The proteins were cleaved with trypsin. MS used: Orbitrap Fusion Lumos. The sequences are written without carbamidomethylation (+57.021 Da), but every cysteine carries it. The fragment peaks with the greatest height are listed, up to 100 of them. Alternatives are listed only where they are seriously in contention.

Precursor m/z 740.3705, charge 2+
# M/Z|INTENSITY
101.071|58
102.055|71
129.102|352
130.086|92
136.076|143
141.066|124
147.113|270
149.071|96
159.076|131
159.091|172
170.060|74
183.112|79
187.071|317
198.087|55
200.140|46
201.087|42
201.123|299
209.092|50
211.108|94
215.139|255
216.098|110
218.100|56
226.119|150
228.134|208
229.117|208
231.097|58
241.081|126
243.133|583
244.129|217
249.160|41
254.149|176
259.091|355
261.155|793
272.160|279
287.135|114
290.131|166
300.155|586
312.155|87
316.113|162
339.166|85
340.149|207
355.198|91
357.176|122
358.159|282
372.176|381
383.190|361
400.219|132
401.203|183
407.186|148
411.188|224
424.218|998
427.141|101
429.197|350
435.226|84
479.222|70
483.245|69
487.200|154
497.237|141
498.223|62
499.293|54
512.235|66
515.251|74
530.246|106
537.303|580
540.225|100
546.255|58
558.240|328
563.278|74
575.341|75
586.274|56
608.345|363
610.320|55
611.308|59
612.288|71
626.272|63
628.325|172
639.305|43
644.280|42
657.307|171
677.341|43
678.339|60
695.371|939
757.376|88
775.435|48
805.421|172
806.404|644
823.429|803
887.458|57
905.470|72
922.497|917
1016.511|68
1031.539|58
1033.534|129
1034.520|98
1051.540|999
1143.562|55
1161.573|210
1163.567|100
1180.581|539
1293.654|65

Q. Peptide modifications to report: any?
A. No.

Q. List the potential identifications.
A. ADLEEVQSALYNK [99%]

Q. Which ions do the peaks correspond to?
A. 101.071: Q immonium, 102.055: E immonium, 129.102: y1-H2O, 130.086: y1-NH3, 136.076: Y immonium, 147.113: y1, 159.076: a2, 187.071: b2, 198.087: internal QS-H2O, 200.140: internal VQ-CO, 201.123: internal DL-CO, 215.139: internal LE-CO, 216.098: internal QS, 228.134: internal VQ, 229.117: internal DL, 231.097: internal EE-CO, 241.081: internal EE-H2O, 243.133: internal LE, 244.129: y2-NH3, 259.091: internal EE, 261.155: y2, 272.160: a3, 287.135: internal QSA, 300.155: b3, 339.166: internal EVQ-H2O, 340.149: internal DLE-H2O, 357.176: internal EVQ, 358.159: internal DLE, 372.176: internal LEE, 400.219: internal QSAL, 401.203: a4, 411.188: b4-H2O, 424.218: y3, 429.197: b4, 435.226: internal SALY, 487.200: internal DLEE, 530.246: a5, 537.303: y4, 540.225: b5-H2O, 558.240: b5, 608.345: y5, 657.307: b6, 678.339: y6-NH3, 695.371: y6, 805.421: y7-H2O, 806.404: y7-NH3, 823.429: y7, 905.470: y8-NH3, 922.497: y8, 1033.534: y9-H2O, 1034.520: y9-NH3, 1051.540: y9, 1180.581: y10

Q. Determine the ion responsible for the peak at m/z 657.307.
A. The signal at m/z 657.307 corresponds to b6, namely the first 6 residues (ADLEEV), charge 1+.

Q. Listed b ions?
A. b2, b3, b4, b5 and b6.

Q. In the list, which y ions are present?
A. y1, y2, y3, y4, y5, y6, y7, y8, y9 and y10.

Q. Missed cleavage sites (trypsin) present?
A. No missed sites.